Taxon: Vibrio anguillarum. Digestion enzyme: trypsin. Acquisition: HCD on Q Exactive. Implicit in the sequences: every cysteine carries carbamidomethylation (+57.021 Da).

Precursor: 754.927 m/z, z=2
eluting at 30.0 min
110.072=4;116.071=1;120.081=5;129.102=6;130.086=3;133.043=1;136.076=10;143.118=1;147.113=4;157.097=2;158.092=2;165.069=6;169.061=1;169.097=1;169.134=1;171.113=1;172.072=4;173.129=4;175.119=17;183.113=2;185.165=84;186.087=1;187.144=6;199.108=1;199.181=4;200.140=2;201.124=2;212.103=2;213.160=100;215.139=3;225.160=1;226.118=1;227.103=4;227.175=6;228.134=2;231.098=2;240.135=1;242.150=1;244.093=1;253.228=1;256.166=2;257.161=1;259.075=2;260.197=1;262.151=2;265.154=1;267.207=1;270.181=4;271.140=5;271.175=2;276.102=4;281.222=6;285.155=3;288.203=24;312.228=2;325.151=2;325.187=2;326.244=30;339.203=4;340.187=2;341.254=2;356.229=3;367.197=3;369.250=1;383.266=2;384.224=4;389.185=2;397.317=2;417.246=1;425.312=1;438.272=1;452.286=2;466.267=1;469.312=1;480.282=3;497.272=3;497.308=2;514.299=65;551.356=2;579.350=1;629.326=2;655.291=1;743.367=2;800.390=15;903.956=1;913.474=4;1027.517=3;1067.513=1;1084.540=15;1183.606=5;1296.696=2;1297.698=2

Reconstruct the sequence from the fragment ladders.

Precursor neutral mass is 1507.839 Da (m/z 754.927, charge state 2+).

y series, C-terminal residue first, counted from water plus a proton (19.018):
y1 175.119: +156.101 = R
y2 288.203: +113.084 = L/I
y3 417.246: +129.043 = E
y4 514.299: +97.053 = P
y5 629.326: +115.027 = D
y6 743.367: +114.041 = N
y7 800.390: +57.023 = G
y8 913.474: +113.084 = L/I
y9 1027.517: +114.043 = N
y10 1084.540: +57.023 = G
y11 1183.606: +99.066 = V
y12 1296.696: +113.090 = L/I
Spacing between the final y ion and MH+: 212.15 = a gap that fits L/I + V (order open)

From a start of one proton (1.007), the b ions read from the N-terminal end:
b2 213.160: +212.153 = a gap that fits L/I + V (order open)
b3 326.244: +113.084 = L/I
b4 425.312: +99.068 = V

Putting the steps together: (212.153 Da)LVGNLGNDPELR. This is not a full sequence. L is written for L/I.

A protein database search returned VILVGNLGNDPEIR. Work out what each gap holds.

212.153: VI, 212.152 by calculation
Total: 1507.836 Da calculated, 1507.839 Da from the precursor.

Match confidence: 99%
Fragment ions: int. VG-CO (129.102), int. LG-CO (143.118), int. VG (157.097), y1-NH3 (158.092), int. LG (171.113), int. GN (172.072), y1 (175.119), a2 (185.165), int. PE-CO (199.108), int. IL-CO (199.181), int. NL-CO (200.140), b2 (213.160), int. PE (227.103), int. IL (227.175), int. NL (228.134), int. LVG (270.181), int. VGN (271.140), y2-NH3 (271.175), int. GNL (285.155), y2 (288.203), b3 (326.244), int. PEI (340.187), int. ILVG (383.266), int. LVGN (384.224), a4 (397.317), y3 (417.246), b4 (425.312), y4-NH3 (497.272), y4 (514.299), b6-NH3 (579.350), y5 (629.326), y6 (743.367), y7 (800.390), y8 (913.474), y9 (1027.517), y10-NH3 (1067.513), y10 (1084.540), y11 (1183.606), y12 (1296.696), y12 isotope (1297.698)